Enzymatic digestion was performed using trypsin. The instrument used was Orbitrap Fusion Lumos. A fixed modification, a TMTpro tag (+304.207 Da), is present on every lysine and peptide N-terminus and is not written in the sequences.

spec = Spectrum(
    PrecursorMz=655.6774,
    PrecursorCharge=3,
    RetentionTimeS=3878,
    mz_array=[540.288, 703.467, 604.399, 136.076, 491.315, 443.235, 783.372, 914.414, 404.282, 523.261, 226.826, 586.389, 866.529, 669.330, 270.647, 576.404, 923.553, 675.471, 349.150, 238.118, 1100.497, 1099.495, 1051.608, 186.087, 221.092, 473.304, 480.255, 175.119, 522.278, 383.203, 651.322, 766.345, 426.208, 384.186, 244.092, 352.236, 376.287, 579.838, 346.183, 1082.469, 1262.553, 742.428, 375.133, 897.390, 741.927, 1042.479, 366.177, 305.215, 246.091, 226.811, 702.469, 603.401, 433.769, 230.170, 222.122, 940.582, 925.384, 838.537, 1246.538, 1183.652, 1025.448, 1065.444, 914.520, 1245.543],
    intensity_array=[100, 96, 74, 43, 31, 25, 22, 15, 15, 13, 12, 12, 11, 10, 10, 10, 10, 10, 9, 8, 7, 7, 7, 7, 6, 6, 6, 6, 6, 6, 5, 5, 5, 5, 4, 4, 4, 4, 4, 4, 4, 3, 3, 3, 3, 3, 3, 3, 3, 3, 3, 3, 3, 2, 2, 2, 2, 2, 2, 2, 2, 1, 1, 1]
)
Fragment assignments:
175.119: y(1)
346.183: y(3)
443.235: y(4)
222.122: y(4)(2+)
540.288: y(5)
270.647: y(5)(2+)
669.330: y(6)
783.372: y(7)
914.414: y(8)
1042.479: y(9)
1099.495: y(10)
1262.553: y(11)
404.282: b(1)
491.315: b(2)
604.399: b(3)
703.467: b(4)
866.529: b(5)
923.553: b(6)
1051.608: b(7)
426.208: y(4)-NH3
523.261: y(5)-NH3
651.322: y(6)-H2O
766.345: y(7)-NH3
897.390: y(8)-NH3
1025.448: y(9)-NH3
1082.469: y(10)-NH3
473.304: b(2)-H2O
586.389: b(3)-H2O
376.287: a(1)
576.404: a(3)
675.471: a(4)
838.537: a(5)
186.087: internal-GQ
221.092: internal-YG
244.092: internal-NE
246.091: internal-MN
349.150: internal-YGQ
366.177: internal-PPGN
375.133: internal-MNE
136.076: Imm-Y
305.215: tag ion
1100.497: y(10) M+1
Sequences that fit:
* VSLVYGQMNEPPGNR: 0.99
PTMs: only the fixed ones
Elemental formula: C79[13C]7H138N22[15N]2O26S
Calculated monoisotopic mass: 1964.0110 Da
Share of listed intensity explained: 88%
Bonds covered: 13 of 14
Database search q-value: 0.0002
Stretches of unproven order: G13-N14